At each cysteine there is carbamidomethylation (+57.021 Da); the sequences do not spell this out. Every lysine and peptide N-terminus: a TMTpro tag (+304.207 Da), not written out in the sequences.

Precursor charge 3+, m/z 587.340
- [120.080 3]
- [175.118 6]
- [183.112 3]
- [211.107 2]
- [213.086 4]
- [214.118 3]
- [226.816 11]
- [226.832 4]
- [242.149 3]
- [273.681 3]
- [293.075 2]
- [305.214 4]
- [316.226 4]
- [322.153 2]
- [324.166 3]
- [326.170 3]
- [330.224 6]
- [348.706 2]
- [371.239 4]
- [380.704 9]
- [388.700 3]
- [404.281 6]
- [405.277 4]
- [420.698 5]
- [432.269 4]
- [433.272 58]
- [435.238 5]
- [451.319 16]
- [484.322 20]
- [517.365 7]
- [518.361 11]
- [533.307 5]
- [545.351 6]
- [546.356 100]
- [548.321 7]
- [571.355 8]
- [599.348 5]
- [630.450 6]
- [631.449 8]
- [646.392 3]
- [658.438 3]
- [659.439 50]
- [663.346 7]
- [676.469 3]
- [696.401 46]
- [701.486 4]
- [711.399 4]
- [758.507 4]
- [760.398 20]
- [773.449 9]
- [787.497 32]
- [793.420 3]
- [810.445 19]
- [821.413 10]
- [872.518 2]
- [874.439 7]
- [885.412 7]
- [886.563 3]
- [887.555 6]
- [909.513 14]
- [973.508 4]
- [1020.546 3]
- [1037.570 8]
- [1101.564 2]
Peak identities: y1 +R = 175.118 | y2 +M(+15.99) = 322.153 | y3 +L = 435.238 | y4 +I = 548.321 | y5 +D = 663.346 | y6 +P = 760.398 | y6^2+ = 380.704 | y7 +N = 874.439 | y8 +V = 973.508 | y9 +Q = 1101.564 | b1 +Q = 433.272 | b2 +L = 546.356 | b3 +I = 659.439 | b4 +Q = 787.497 | b5 +V = 886.563 | y3-CH4SO = 371.239 | y4-CH4SO = 484.322 | y5-CH4SO = 599.348 | y6-CH4SO = 696.401 | y6-CH4SO^2+ = 348.706 | y7-CH4SO = 810.445 | y8-CH4SO = 909.513 | y9-CH4SO = 1037.570 | a1 = 405.277 | a2 = 518.361 | a3 = 631.449 | PD internal = 213.086 | VN internal = 214.118 | IQ internal = 242.149 | PDI internal = 326.170 | intact tag = 305.214
Leading candidate: QLIQVNPDILM(+15.99)R
ID confidence: 0.99
Mods: oxidation on M11
Formula: C71[13C]7H135N19[15N]2O22S
Intensity explained: 74%
Order taken from the database: none

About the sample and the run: enzyme=trypsin. The instrument in this experiment was Orbitrap Fusion Lumos.